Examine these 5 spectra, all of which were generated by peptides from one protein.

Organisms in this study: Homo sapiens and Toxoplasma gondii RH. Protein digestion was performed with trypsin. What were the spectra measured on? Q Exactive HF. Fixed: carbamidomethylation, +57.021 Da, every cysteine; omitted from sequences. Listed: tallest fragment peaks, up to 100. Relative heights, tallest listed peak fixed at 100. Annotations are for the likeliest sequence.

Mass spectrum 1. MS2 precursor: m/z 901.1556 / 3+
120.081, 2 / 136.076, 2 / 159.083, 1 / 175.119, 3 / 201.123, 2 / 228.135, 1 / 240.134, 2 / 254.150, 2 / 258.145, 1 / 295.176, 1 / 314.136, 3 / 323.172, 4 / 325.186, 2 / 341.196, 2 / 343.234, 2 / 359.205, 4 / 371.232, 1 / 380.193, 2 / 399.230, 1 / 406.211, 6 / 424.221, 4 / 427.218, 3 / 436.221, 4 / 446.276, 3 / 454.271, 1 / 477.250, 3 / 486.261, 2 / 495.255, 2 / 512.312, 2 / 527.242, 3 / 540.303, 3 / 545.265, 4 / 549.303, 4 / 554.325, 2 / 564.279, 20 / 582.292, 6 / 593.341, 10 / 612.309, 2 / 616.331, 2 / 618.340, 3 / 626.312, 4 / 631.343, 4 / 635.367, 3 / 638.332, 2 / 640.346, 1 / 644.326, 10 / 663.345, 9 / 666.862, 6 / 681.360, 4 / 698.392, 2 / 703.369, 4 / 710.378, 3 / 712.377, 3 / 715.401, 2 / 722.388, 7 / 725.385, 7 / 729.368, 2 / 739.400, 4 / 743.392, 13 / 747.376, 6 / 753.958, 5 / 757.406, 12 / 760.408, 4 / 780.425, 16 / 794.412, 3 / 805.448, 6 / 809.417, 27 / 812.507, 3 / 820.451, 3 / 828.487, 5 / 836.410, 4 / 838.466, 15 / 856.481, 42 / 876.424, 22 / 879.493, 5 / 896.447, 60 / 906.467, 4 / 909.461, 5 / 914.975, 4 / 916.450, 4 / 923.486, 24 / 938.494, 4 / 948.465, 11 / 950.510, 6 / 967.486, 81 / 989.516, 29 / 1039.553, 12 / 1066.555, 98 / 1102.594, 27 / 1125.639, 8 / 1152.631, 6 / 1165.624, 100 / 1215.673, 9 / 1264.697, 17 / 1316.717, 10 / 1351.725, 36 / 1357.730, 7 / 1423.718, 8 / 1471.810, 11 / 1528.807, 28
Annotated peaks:
175.12: y1+ +R
446.28: y4+ +SLA
593.34: y5+ +F
722.39: y6+ +E
809.42: y7+ +S
896.45: y8+ +S
967.49: y9+ +A
1066.56: y10+ +V
1165.62: y11+ +V
1264.70: y12+ +V
1351.73: y13+ +S
923.49: y18++
201.12: b2+ +VT
258.15: b3+ +G
371.23: b4+ +L
644.33: b7+ +TGD
743.39: b8+ +V
856.48: b9+ +L
703.37: y14-NH3++
914.98: y18-NH3++
240.13: b3-H2O+
454.27: b5-H2O+
626.31: b7-H2O+
725.39: b8-H2O+
838.47: b9-H2O+
343.23: a4+
616.33: a7+
715.40: a8+
828.49: a9+
323.17: internal PPQ
424.22: internal PPQT
495.26: internal PPQTA
582.29: internal PPQTAS
120.08: imm F
Likeliest peptide: VTGLTGDVLPPQTASVVVASSEFSLAR
Estimated probability: 99%

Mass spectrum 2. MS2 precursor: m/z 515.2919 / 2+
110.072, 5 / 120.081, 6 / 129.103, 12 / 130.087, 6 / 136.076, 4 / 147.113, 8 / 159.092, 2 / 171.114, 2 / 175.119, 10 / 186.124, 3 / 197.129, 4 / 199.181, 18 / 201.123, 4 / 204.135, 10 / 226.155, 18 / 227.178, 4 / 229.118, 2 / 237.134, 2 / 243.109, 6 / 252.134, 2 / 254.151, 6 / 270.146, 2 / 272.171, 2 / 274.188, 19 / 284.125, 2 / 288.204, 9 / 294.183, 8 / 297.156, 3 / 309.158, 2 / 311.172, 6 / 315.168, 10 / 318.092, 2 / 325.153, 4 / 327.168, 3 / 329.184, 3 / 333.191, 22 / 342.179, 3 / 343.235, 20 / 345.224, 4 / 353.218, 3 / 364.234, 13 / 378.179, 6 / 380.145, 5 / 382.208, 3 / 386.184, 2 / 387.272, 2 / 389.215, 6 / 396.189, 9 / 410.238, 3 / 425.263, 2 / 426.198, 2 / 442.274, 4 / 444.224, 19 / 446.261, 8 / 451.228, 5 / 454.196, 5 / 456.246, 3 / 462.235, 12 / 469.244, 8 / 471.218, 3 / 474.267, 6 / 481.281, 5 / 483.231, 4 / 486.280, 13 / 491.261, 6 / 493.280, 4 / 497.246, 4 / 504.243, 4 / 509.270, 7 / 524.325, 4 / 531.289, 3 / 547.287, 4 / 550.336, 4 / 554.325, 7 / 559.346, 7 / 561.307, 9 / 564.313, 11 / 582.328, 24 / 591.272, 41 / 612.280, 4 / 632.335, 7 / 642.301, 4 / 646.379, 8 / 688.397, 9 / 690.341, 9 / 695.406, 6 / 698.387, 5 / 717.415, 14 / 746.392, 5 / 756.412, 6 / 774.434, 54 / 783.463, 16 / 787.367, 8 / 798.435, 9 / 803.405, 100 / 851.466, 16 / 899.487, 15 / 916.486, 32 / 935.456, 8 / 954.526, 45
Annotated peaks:
147.11: y1+ +K
333.19: y2+ +W
462.24: y3+ +E
561.31: y4+ +V
632.34: y5+ +A
746.39: y6+ +N
803.41: y7+ +G
916.49: y8+ +L
227.18: b2+ +LL
129.10: y1-H2O+
130.09: y1-NH3+
444.22: y3-H2O+
550.34: b6-H2O+
199.18: a2+
243.11: internal GNA
342.18: internal GNAV
159.09: imm W
Likeliest peptide: LLGNAVEWK
Estimated probability: 99%
Likely interfering peptide: LLHVSVSDVSDDVR [z=3] - y1+ 175.12, y2+ 274.19, b3+ 364.23, y3+ 389.22, y4+ 504.24, y5+ 591.27, y6+ 690.34, b8+ 851.47

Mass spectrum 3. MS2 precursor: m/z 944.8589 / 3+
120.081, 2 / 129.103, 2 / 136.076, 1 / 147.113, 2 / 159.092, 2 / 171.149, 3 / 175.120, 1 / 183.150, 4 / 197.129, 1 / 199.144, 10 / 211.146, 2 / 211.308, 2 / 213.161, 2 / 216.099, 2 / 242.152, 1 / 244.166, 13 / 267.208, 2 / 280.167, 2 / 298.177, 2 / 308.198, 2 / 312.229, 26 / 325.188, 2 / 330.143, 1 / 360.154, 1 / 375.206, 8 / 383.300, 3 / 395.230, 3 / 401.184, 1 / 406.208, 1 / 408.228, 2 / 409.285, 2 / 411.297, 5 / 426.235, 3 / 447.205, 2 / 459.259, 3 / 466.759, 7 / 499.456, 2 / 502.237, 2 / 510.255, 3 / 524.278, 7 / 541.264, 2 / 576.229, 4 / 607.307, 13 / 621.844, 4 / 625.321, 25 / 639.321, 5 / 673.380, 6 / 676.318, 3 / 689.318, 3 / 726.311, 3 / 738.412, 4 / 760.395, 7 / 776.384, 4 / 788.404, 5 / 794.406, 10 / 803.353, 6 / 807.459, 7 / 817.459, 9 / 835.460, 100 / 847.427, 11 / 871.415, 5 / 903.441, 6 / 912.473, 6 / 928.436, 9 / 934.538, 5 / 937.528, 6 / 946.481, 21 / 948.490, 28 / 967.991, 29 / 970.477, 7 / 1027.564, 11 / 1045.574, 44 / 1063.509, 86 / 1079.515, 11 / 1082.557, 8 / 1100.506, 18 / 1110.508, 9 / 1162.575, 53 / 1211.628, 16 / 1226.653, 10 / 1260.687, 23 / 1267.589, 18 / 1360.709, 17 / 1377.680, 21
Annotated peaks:
147.11: y1+ +K
244.17: y2+ +P
375.21: y3+ +M
280.17: y5++ +AL
760.40: y7+ +SN
847.43: y8+ +S
948.49: y9+ +T
1063.51: y10+ +D
1162.58: y11+ +V
1377.68: y13+ +SQ
794.41: y15++ +PI
1211.63: y23++
199.14: b2+ +VV
312.23: b3+ +L
411.30: b4+ +V
129.10: y1-H2O+
171.15: a2+
383.30: a4+
298.18: internal PLS
308.20: internal PPL
360.15: internal SSNA
395.23: internal PPLS
426.24: internal PISQ
625.32: internal PPLSET
Likeliest peptide: VVLVPPLSETPLPISQVDTSSNALMPK
Estimated probability: 99%

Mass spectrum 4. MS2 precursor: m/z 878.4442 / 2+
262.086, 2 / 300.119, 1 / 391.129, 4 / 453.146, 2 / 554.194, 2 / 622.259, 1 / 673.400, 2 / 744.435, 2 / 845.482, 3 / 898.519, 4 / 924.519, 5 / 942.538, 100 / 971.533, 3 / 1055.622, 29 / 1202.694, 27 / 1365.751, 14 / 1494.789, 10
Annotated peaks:
673.40: y6+
744.44: y7+ +A
845.48: y8+ +T
942.54: y9+ +P
1055.62: y10+ +L
1202.69: y11+ +F
1365.75: y12+ +Y
1494.79: y13+ +E
262.09: b2+ +TC
391.13: b3+ +E
554.19: b4+ +Y
924.52: y9-H2O+
453.15: internal CEY
Likeliest peptide: TCEYFLPTAGNLLTR
Estimated probability: 99%

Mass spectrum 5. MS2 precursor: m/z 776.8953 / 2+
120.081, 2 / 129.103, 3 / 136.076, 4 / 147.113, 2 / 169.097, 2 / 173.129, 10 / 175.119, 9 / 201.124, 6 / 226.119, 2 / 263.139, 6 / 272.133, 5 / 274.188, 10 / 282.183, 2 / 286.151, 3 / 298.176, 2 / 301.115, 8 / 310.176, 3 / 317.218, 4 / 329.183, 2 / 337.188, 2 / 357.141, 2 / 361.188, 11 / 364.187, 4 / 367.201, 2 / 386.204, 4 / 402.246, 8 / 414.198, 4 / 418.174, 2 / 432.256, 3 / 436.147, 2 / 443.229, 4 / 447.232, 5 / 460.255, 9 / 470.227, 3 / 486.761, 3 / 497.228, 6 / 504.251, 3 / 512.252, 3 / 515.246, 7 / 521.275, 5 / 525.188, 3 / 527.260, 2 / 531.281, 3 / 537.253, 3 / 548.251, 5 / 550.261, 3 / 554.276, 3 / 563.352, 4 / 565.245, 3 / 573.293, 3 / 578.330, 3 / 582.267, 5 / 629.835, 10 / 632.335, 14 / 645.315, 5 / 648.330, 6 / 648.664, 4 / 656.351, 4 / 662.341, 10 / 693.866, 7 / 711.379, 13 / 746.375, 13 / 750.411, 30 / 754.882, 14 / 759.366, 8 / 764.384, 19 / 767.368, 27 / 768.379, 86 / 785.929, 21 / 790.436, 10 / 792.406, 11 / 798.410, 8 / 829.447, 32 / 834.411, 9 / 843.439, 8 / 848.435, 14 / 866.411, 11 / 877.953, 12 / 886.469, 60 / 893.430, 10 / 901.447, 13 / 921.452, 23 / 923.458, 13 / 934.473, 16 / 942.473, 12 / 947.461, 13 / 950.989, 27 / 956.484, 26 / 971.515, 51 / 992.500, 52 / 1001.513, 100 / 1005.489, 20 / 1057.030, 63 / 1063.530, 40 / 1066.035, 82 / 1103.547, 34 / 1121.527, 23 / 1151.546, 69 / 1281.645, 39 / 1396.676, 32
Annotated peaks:
175.12: y1+ +R
402.25: y4+ +VGA
531.28: y5+ +E
632.34: y6+ +T
971.52: y9+ +PIE
1281.65: y11+ +YF
1396.68: y12+ +D
272.13: b2+ +RD
582.27: b4+ +YF
792.41: b6+ +PI
921.45: b7+ +E
1151.55: b9+ +TE
286.15: y3-NH3+
418.17: b3-NH3+
565.25: b4-NH3+
645.32: b11-H2O++
554.28: a4+
768.38: prec-NH3++
521.28: internal YFPI
120.08: imm F
136.08: imm Y
Likeliest peptide: RDYFPIETEVGAR
Estimated probability: 99%

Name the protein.
Bacterial alpha-2-macroglobulin MG10 domain-containing protein (BN1205_038390, B9QNR2, Toxoplasma gondii).